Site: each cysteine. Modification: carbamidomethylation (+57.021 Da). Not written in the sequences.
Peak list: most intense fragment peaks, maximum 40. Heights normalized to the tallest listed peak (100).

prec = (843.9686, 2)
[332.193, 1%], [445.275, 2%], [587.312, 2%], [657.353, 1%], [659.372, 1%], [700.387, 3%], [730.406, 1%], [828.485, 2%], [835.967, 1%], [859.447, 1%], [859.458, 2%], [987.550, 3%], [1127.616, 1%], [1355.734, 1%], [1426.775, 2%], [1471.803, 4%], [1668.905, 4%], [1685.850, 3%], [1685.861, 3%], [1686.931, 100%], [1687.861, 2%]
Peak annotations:
y3 +ANK	332.193
y4 +I	445.275
y6 +VD	659.372
y7 +A	730.406
y8 +E	859.447
y9 +K	987.550
y13	1471.803
b5	587.312
b6 +L	700.387
b7 +K	828.485
b10 +EAV	1127.616
b12 +DI	1355.734
b13 +A	1426.775
prec	1686.931
Top candidate: SKEELLKEAVDIANK
Assignment confidence: 0.99
Elemental formula: C73H127N19O26
Error: +1.6 ppm
Explained intensity: 89%
From protein: Periplasmic beta-glucosidase (bglX, A0A3M7L6Z4)
Location: 491-505
Protein's organism: Chryseobacterium nematophagum

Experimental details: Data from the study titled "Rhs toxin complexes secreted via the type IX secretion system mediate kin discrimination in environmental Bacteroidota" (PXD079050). Source organism: Chryseobacterium nematophagum. Experimental condition: material: culture supernatant (secreted proteins); time: overnight culture; extract: TCA precipitation. Enzyme: trypsin. Measurements were performed with timsTOF HT as the instrument.